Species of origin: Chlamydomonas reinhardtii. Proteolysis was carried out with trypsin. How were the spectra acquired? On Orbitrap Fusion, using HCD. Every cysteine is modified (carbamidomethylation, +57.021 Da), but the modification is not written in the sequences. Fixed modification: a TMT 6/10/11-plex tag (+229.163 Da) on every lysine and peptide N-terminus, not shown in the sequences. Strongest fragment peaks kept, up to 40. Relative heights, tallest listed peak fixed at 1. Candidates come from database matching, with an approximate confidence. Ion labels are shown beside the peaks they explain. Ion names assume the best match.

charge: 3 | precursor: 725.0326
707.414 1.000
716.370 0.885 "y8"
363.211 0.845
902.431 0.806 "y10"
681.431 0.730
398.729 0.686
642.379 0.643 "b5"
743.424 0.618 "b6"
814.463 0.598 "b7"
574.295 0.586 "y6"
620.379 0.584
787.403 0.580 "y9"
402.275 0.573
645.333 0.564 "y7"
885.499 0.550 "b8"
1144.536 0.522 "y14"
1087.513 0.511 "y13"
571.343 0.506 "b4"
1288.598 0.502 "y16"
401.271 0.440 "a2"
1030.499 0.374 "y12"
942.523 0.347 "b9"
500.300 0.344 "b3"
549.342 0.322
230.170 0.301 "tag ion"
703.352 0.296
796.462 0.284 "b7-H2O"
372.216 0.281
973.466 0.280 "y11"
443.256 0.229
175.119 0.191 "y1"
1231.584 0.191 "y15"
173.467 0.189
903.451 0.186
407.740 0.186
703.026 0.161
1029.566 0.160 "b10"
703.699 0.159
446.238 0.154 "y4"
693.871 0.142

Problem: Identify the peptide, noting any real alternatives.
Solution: QAAAATAAGSGGGADAAAGAAAER - confident

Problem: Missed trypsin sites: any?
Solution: It has none.

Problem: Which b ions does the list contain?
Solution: b3, b4, b5, b6, b7, b8, b9 and b10.

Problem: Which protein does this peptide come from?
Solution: 3-oxo-5-alpha-steroid 4-dehydrogenase C-terminal domain-containing protein (CHLRE_14g627950v5, A0A2K3CYJ0), residues 201 to 224.

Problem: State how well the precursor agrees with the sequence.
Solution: We calculate m/z 725.0314, so the error is +1.7 ppm.